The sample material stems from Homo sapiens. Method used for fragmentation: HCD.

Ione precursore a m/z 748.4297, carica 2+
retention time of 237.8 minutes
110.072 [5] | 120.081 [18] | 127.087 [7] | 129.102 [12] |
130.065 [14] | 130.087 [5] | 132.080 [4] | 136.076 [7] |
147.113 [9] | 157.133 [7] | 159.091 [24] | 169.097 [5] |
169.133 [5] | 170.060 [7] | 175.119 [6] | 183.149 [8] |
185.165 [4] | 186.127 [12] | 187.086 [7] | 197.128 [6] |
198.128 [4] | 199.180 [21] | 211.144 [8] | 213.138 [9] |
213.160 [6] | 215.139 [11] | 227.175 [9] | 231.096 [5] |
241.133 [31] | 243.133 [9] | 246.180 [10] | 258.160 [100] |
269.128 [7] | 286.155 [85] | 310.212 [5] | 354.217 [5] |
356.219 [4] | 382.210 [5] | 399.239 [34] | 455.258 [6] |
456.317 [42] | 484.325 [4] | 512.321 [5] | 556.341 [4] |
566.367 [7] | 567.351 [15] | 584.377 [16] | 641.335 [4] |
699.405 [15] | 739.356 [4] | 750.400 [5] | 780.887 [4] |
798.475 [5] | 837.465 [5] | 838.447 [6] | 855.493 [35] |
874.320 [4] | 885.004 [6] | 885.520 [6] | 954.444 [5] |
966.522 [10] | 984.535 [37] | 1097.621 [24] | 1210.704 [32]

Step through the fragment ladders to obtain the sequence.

Neutral mass 1494.845 Da (precursor m/z 748.4297, 2+).

y ladder from the C-terminus, baseline water + proton = 19.018:
y1 147.113: +128.095 = K
y2 246.180: +99.067 = V
y4 456.317: +210.137 = a gap consistent with L/I + P
y5 584.377: +128.060 = Q
y6 699.405: +115.028 = D
y7 798.475: +99.070 = V
y8 855.493: +57.018 = G
y9 984.535: +129.042 = E
y10 1097.621: +113.086 = L/I
y11 1210.704: +113.083 = L/I
Last y ion to MH+: 285.15 = a gap consistent with E + R, or V + W

The b ions, taken from the N-terminus, build up from a proton (1.007):
b2 286.155: +285.148 = a gap consistent with E + R, or V + W
b3 399.239: +113.084 = L/I
b4 512.321: +113.082 = L/I

Together the steps give <285.148>LLEGVDQ<210.137>VK, with each open stretch written as its mass. L = Leu or Ile.

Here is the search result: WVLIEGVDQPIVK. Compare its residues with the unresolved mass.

WV weighs 285.148, for the gap of 285.148.
PI weighs 210.137, for the gap of 210.137.
Total: 1494.845 Da calculated, 1494.845 Da from the precursor.

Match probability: 0.99
Assignments: {"y1-H2O+": 129.10, "y1-NH3+": 130.09, "y1+": 147.11, "imm W": 159.09, "int. PI-CO": 183.15, "int. VL-CO": 185.17, "int. LI-CO": 199.18, "int. PI": 211.14, "int. VL": 213.16, "int. IE-CO": 215.14, "int. LI": 227.18, "int. IE": 243.13, "y2+": 246.18, "a2+": 258.16, "b2+": 286.16, "int. PIV": 310.21, "int. LIE": 356.22, "b3+": 399.24, "y4+": 456.32, "a4+": 484.33, "b4+": 512.32, "y5-NH3+": 567.35, "y5+": 584.38, "y6+": 699.41, "y7+": 798.48, "y8+": 855.49, "y9-H2O+": 966.52, "y9+": 984.54, "y10+": 1097.62, "y11+": 1210.70}